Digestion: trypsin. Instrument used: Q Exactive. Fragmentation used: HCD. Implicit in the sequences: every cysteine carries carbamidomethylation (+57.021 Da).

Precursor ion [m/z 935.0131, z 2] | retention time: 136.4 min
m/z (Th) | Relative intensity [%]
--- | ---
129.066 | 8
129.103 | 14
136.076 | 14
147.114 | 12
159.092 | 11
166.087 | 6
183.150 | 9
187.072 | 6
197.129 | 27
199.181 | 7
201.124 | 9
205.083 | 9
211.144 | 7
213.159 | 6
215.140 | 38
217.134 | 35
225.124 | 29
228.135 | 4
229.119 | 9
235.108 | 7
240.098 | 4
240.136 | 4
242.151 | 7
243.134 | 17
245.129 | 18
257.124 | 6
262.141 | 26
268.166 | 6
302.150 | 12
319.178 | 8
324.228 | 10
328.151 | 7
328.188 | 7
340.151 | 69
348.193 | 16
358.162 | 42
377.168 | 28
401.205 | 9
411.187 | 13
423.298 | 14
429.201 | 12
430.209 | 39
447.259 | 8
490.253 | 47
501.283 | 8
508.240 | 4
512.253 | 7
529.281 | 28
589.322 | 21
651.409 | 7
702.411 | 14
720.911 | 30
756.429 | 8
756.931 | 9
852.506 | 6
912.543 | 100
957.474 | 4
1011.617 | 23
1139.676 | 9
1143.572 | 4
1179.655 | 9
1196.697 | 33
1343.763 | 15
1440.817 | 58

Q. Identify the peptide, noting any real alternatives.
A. EIDAPFGQVPLLVIDDK, probability 99%

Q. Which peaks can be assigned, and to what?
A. {"y1-H2O": 129.103, "y1": 147.114, "int. PL-CO": 183.150, "int. DA": 187.072, "int. VP": 197.129, "int. ID-CO": 201.124, "int. PL": 211.144, "int. LV": 213.159, "a2": 215.140, "int. PF-CO": 217.134, "b2-H2O": 225.124, "int. QV": 228.135, "int. ID": 229.119, "b2": 243.134, "int. PF": 245.129, "y2": 262.141, "int. PFG": 302.150, "int. PLL": 324.228, "int. VID": 328.188, "b3-H2O": 340.151, "b3": 358.162, "y3": 377.168, "a4": 401.205, "b4-H2O": 411.187, "int. VPLL": 423.298, "b4": 429.201, "int. PFGQ": 430.209, "y4": 490.253, "b5-H2O": 508.240, "int. PFGQV": 529.281, "y5": 589.322, "int. PLLVID": 651.409, "y6": 702.411, "y13++": 720.911, "y14++": 756.429, "y14++ isotope": 756.931, "y8": 912.543, "b9": 957.474, "y9": 1011.617, "y10": 1139.676, "y11-NH3": 1179.655, "y11": 1196.697, "y12": 1343.763, "y13": 1440.817}

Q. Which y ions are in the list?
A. y1, y2, y3, y4, y5, y6, y8, y9, y10, y11, y12, y13 and y14.